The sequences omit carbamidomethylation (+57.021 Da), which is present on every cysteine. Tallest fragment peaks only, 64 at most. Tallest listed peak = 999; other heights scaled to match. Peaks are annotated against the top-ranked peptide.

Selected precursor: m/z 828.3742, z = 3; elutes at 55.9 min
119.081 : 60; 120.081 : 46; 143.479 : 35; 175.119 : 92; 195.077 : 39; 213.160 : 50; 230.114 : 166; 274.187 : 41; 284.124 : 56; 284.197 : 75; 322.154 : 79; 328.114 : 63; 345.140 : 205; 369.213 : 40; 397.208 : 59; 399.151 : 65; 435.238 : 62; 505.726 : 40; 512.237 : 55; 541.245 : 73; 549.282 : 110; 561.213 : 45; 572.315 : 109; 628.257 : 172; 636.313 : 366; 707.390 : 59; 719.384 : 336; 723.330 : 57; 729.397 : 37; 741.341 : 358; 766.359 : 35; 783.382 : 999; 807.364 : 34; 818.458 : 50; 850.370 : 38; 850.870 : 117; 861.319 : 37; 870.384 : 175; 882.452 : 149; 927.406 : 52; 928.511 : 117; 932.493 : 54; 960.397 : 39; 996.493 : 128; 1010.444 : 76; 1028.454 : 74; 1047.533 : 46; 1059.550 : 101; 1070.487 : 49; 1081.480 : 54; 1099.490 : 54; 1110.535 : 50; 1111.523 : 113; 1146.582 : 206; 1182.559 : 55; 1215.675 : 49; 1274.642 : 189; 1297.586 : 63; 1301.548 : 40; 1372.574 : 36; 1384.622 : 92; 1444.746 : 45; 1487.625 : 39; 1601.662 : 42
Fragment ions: 783.382 [y6]; 636.313 [y5]; 741.341 [b7]; 719.384 [y6-CH4SO]; 345.140 [b3]; 870.384 [b8]; 628.257 [b6]; 230.114 [b2]; 882.452 [y7]; 996.493 [y8]; 1111.523 [y9]; 549.282 [y4]; 572.315 [y5-CH4SO]; 175.119 [y1]; 1384.622 [y12]; 322.154 [y2]; 1010.444 [b10-H2O]; 1028.454 [b10]; 399.151 [internal DPDA]; 1297.586 [y11]; 328.114 [b3-NH3]; 435.238 [y3]; 397.208 [internal PDAI]; 723.330 [b7-H2O]; 284.124 [internal PDA]; 1182.559 [y10]; 1099.490 [b11]; 1081.480 [b11-H2O]; 932.493 [y8-CH4SO]; 927.406 [b9]; 120.081 [imm(F)]; 1601.662 [b16]; 1301.548 [b13]; 1487.625 [b15]; 1372.574 [b14]; 766.359 [y6-NH3]; 807.364 [y15^2+]
ID: TQDPDAIEGTASDAN(deam)NVFSNLM(ox)R
Chance of being right: 95%
Theoretical neutral mass: 2482.0918 Da
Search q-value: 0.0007
Species: Caenorhabditis elegans

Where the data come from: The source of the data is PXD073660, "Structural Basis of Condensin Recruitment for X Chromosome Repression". The sample was obtained from Caenorhabditis elegans. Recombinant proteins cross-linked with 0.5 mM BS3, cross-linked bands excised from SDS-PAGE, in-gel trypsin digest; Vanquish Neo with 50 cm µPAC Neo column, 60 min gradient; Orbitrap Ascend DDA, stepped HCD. Recorded for this sample: treatment: BS3 cross-linking; dose: 0.5 mM BS3; extract: in-gel trypsin digest of cross-linked bands. Protease: trypsin. The mass spectrometer was Orbitrap Ascend.